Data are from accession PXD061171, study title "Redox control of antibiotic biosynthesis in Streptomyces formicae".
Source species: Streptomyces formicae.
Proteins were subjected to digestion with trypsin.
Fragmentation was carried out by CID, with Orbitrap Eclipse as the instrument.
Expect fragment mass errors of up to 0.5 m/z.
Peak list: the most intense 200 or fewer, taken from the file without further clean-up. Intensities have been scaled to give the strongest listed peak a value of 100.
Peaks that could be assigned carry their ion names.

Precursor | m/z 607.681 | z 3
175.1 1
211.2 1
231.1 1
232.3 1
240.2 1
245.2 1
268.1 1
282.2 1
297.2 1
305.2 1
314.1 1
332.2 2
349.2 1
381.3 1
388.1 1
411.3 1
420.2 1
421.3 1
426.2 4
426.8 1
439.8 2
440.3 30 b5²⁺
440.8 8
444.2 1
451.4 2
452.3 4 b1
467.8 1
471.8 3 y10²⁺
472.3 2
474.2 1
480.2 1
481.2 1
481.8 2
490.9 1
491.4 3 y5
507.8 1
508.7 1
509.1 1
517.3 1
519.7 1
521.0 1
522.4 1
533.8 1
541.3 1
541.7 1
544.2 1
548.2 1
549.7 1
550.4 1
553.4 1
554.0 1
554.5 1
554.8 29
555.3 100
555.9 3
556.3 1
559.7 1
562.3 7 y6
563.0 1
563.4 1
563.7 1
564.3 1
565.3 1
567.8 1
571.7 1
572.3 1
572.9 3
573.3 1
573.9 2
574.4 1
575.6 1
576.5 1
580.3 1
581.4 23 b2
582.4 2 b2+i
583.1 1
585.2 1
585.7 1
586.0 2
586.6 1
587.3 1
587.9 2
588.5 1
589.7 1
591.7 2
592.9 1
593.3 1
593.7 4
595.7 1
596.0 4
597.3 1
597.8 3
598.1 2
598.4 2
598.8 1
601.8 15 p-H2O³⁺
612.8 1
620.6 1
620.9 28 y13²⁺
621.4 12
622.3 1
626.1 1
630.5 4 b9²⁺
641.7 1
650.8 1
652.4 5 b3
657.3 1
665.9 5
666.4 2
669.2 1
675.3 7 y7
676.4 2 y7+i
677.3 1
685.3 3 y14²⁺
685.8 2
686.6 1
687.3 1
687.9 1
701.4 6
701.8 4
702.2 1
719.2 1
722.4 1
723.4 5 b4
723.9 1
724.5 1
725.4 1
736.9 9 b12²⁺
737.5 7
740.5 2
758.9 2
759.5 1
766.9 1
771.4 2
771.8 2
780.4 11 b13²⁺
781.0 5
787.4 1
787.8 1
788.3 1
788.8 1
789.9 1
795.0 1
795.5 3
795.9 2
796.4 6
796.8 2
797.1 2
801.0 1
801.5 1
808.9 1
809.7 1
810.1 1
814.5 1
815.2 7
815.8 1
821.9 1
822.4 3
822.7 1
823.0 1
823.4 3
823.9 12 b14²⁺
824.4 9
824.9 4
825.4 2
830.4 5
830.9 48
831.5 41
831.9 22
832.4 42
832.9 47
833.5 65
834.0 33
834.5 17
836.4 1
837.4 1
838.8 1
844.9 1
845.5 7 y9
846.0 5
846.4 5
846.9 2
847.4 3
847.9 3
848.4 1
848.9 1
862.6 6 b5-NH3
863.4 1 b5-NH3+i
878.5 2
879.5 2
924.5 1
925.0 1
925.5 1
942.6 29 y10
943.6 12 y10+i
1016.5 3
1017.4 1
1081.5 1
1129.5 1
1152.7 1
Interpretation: [TMTpro]-FEAARPGILAAASSR
Certainty: almost certain
Intensity explained: 24% | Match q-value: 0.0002 | Precursor neutral mass: 1820.021 Da | Residues the ladder does not order: G7-I8